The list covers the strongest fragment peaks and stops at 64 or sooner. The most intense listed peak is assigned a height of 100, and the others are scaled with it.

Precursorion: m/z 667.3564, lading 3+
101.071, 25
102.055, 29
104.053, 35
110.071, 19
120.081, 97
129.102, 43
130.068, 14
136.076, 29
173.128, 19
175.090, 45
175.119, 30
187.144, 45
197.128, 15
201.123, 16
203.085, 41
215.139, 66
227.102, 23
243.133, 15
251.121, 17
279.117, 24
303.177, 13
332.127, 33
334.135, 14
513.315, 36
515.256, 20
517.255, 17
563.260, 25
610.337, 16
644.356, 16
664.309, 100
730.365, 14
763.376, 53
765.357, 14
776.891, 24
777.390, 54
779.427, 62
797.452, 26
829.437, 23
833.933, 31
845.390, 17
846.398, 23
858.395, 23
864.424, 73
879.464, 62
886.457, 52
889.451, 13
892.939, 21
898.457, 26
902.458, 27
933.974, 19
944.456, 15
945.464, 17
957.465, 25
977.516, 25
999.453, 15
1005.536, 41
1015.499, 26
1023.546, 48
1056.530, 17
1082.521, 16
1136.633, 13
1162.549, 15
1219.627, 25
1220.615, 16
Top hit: ELTSRPLPEITVTQEMR, secure
Calculated monoisotopic mass: 1999.0408 Da
Precursor mass error: +3.3 ppm
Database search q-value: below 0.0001
Measured neutral mass: 1999.047 Da
Order not shown by the fragments: E1-L2, T3-L7, P8-E9, Q14-M16
What each peak is: {"175.12": "y1 +R", "563.26": "y4 +QEM", "664.31": "y5 +T", "763.38": "y6 +V", "864.42": "y7 +T", "977.52": "y8 +I", "879.46": "y15²⁺", "243.13": "b2 +EL", "797.45": "b7", "1023.55": "b9 +PE", "1136.63": "b10 +I", "1005.54": "b9-H2O", "610.34": "b11-H2O²⁺", "102.06": "a1", "215.14": "a2", "101.07": "imm(Q)", "104.05": "imm(M)"}
Probably mixed in: MAELGTQLAHVDGGVPNMR (3+), giving b2 203.09, b3 332.13, y4 517.26, y7 730.37, y8 845.39, y9 944.46

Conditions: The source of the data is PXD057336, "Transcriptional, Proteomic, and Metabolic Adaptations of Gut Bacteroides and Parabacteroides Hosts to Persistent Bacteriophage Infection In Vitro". enzyme=trypsin. Mass spectrometer Orbitrap Exploris 480, fragmentation HCD.